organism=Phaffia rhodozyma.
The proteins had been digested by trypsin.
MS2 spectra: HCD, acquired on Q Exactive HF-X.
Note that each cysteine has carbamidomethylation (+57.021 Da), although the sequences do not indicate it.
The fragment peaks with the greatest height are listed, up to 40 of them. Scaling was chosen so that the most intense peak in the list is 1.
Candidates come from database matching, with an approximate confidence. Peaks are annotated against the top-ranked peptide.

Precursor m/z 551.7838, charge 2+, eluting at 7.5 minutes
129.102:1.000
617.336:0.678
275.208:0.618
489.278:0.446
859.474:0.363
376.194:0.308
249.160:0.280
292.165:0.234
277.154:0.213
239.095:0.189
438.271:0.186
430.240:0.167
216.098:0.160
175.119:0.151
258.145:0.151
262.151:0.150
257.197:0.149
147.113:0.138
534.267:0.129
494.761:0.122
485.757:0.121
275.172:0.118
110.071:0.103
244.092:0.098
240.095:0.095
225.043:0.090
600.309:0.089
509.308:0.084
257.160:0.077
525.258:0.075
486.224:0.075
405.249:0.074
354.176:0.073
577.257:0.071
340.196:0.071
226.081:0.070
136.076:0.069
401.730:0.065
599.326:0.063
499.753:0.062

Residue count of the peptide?
It has 8 residues.

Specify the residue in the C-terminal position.
Arginine [R].

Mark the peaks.
617.336 y5, 489.278 y4, 859.474 y6, 376.194 y3, 430.240 y6++, 216.098 a2, 175.119 y1, 262.151 y2, 494.761 y7++, 485.757 y7-H2O++, 244.092 b2, 600.309 y5-NH3, 226.081 b2-H2O, 599.326 y5-H2O

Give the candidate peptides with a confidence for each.
NEK(+114.04)QLNSR (confident, 99%)

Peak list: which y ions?
y1, y2, y3, y4, y5, y6 and y7.

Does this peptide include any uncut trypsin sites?
Zero missed sites.